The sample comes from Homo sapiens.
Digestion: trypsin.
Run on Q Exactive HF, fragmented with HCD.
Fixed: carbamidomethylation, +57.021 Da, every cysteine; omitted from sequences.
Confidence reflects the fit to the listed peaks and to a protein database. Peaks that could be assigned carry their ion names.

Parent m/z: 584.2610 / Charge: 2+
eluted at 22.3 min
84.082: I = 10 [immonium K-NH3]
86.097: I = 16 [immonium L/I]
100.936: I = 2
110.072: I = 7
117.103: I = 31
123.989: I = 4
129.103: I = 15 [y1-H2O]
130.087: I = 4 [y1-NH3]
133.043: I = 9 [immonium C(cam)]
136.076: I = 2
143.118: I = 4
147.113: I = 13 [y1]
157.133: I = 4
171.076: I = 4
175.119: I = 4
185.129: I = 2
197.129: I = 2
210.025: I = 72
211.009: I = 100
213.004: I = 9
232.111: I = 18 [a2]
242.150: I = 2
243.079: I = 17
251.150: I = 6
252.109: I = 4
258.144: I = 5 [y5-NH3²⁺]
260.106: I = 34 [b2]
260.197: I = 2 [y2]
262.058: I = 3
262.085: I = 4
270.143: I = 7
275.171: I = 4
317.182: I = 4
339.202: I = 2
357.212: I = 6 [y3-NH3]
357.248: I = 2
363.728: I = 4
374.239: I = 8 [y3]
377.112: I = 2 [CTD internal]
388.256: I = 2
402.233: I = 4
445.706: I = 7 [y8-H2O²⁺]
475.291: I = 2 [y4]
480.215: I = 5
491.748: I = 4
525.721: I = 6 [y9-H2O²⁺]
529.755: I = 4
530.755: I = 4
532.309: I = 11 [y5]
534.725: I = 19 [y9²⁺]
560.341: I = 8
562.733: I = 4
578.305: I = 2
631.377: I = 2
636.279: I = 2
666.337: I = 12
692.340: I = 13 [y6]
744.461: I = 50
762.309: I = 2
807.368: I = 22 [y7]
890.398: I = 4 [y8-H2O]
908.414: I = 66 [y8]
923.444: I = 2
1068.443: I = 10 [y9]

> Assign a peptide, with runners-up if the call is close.
VCTDCGTNLK 0.99

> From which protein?
PDZ and LIM domain protein 1 (PDLIM1, O00151), residues 285 to 294.

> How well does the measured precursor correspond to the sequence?
The calculated m/z comes out at 584.2603, for an error of +1.2 ppm.

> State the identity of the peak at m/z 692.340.
The peak at m/z 692.340 is assigned to y6, which represents the last 6 residues (CGTNLK), charge 1+.

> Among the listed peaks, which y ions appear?
y1, y2, y3, y4, y5, y6, y7, y8 and y9.